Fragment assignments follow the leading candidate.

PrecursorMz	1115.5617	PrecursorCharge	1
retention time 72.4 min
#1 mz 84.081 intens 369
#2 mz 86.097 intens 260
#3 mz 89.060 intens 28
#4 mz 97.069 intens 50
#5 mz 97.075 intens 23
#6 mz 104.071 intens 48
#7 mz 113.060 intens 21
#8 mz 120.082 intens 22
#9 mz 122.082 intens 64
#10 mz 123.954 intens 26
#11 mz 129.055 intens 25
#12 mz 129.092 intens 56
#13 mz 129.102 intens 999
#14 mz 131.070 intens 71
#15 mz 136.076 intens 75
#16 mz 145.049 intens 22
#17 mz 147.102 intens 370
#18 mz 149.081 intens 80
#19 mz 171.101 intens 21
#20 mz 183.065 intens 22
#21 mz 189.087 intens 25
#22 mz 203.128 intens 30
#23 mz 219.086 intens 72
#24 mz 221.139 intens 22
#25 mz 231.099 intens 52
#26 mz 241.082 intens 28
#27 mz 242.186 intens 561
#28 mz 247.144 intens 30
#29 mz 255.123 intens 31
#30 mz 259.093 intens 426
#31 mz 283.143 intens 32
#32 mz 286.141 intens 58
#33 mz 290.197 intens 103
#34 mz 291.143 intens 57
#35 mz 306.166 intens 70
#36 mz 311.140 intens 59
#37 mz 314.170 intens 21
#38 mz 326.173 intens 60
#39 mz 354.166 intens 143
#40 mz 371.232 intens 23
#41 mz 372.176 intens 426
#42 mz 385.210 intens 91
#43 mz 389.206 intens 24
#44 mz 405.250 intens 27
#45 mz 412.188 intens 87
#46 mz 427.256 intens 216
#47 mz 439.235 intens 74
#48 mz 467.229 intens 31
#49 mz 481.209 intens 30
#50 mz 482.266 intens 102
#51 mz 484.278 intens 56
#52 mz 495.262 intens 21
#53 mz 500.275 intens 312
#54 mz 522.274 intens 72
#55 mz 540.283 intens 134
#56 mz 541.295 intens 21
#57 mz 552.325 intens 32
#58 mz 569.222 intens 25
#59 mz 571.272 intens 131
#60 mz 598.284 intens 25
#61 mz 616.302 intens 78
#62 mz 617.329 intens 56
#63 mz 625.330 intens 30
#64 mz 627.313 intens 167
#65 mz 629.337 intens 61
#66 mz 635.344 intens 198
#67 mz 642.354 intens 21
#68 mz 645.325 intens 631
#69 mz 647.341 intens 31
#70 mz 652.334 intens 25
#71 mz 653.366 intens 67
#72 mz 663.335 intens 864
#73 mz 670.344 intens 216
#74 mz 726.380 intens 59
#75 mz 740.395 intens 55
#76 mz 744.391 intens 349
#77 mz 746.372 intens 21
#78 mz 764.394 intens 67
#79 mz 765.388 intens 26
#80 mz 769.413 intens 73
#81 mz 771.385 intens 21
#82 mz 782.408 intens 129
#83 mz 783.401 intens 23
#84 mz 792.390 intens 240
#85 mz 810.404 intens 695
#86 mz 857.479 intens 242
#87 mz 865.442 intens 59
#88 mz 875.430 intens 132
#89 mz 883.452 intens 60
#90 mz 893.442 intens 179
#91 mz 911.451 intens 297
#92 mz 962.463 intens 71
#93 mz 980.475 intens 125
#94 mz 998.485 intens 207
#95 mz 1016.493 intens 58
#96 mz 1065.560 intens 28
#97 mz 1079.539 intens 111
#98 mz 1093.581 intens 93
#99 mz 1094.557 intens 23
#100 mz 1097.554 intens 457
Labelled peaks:
84.081 imm K-NH3
86.097 imm L/I
120.082 imm F
136.076 imm Y
189.087 int(TS)
231.099 a(2)
242.186 int(LK)
259.093 b(2)
283.143 int(YF-CO)
306.166 y(3)
311.140 int(YF)
371.232 int(ELK)
372.176 b(3)
405.250 int(LKY)
412.188 int(YFT)
439.235 int(KYF)
482.266 b(4)-H2O
500.275 b(4)
540.283 int(KYFT)
598.284 y(5)-H2O
616.302 y(5)
635.344 a(5)
645.325 b(5)-H2O
663.335 b(5)
726.380 y(6)-H2O
744.391 y(6)
782.408 a(6)
792.390 b(6)-H2O
810.404 b(6)
857.479 y(7)
883.452 a(7)
893.442 b(7)-H2O
911.451 b(7)
980.475 b(8)-H2O
998.485 b(8)
1097.554 prec-H2O
Putative peptide: EELKYFTSV - high, 99%
Modified residues: none
Formula: C52H78N10O17
Precursor mass error: -0.2 ppm
Share of listed intensity explained: 62%
Backbone bonds with an ion: 7 of 8
From protein: Basic leucine zipper transcriptional factor ATF-like (BATF, Q16520)
Residues: 77-85
Protein's organism: Homo sapiens
Order not shown by the fragments: none

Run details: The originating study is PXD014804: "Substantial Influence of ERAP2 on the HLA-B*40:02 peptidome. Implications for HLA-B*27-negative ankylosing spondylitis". Origin (species): Homo sapiens. Sample conditions: strain: HMy2.C1R transfected with HLA-B*40:02; material: B lymphoblastoid cells; extract: HLA class I-bound peptides (W6/32 immunoaffinity, acid elution). Digestion enzyme: none used. Precursors were fragmented using HCD; instrument: Q Exactive.